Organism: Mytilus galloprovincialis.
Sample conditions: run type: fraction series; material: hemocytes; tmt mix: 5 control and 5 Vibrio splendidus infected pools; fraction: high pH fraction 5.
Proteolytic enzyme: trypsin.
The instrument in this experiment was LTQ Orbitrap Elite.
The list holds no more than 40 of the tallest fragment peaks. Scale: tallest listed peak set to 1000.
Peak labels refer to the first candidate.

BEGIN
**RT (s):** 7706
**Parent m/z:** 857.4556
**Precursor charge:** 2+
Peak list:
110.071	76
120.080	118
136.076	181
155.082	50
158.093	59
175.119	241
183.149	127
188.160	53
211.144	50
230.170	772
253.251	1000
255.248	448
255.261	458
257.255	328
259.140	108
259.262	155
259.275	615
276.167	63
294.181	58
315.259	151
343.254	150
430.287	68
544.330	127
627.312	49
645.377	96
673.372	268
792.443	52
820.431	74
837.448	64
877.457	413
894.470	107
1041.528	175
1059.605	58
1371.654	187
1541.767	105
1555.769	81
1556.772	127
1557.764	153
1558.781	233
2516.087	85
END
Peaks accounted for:
- 230.170: whole tag
- 877.457: b6
- 673.372: b4
- 175.119: y1
- 1371.654: y12
- 136.076: immonium Y
- 1041.528: y9
- 315.259: a1
- 343.254: b1
- 544.330: b3
- 120.080: immonium F
- 259.140: y2-NH3
- 894.470: y8
- 645.377: a4
- 430.287: b2
- 837.448: y7
- 276.167: y2
- 158.093: y1-NH3
- 627.312: y5
Peptide matches:
- [TMT6plex]-LSNEFGPITSYTR (99%)
Formula: C74[13C]4H121N18[15N]O24
Theoretical neutral mass: 1712.8936 Da
Mass error: +1.8 ppm
Backbone bonds with an ion: 9 of 12
Protein match: Uncharacterized protein (MGAL_10B063325, A0A8B6DED3)
Species: Mytilus galloprovincialis